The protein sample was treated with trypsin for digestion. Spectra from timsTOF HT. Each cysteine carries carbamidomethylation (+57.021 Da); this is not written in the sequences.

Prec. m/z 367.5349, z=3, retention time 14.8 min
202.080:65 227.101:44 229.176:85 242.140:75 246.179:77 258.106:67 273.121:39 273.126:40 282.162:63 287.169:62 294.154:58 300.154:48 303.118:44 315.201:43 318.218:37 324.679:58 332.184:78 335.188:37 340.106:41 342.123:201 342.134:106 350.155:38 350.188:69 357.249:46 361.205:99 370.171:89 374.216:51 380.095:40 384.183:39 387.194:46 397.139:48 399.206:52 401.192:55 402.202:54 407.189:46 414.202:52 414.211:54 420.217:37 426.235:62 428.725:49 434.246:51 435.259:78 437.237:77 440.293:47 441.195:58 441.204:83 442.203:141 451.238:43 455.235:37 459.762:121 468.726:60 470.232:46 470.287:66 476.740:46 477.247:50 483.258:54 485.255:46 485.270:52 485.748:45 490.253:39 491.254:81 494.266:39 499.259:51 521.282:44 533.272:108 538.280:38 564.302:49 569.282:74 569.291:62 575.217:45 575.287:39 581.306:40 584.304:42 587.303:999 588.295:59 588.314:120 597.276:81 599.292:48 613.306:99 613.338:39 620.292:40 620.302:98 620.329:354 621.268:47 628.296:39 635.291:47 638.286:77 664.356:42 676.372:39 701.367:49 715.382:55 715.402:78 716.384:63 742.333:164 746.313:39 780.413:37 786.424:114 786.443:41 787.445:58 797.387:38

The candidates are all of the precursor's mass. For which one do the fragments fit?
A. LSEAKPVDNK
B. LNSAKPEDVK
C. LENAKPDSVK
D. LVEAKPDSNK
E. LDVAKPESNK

Answer: B (LNSAKPEDVK).

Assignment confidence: 99%
What each peak is: 246.18: y2 | 361.21: y3 | 490.25: y4 | 587.30: y5 | 294.15: y5²⁺ | 715.40: y6 | 786.44: y7 | 437.24: y8²⁺ | 494.27: y9²⁺ | 569.29: y5-H2O | 428.73: y8-NH3²⁺ | 485.26: y9-H2O²⁺ | 485.75: y9-NH3²⁺ | 287.17: a3 | 273.12: NSA internal | 426.24: AKPE internal | 441.20: PEDV internal